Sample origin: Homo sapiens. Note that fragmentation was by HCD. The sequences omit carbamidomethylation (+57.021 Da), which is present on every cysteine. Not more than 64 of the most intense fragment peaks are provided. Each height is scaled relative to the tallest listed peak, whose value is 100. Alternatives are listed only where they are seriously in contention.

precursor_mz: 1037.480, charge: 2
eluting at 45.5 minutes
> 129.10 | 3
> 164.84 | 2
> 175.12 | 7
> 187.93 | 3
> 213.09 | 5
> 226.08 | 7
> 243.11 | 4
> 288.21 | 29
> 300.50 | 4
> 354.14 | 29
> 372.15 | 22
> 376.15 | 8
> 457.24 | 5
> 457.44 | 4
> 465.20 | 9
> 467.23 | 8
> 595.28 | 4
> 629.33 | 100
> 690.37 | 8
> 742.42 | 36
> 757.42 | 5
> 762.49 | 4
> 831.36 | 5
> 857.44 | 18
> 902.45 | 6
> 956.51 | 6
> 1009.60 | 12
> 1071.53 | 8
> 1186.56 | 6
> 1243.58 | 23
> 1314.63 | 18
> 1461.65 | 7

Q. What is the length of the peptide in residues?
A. Peptide length = 18 residues.

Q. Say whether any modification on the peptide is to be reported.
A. Reportable modification: yes; oxidation on M6.

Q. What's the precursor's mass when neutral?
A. With 1.00728 as the proton mass, (m/z − 1.00728) × 2 = 2072.945 Da.

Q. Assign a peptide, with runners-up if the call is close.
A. ENQIQM[Oxidation]AGDDVDLPEDLR (confidence 99%)

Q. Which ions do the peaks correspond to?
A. 629.33: y5, 742.42: y6, 354.14: b3-H2O, 288.21: y2, 1243.58: y11, 372.15: b3, 857.44: y7, 1314.63: y12, 1071.53: y9, 467.23: b4-H2O, 175.12: y1, 226.08: b2-H2O, 1461.65: y13, 1186.56: y10, 956.51: y8, 831.36: b7, 595.28: b5-H2O, 243.11: internal-NQ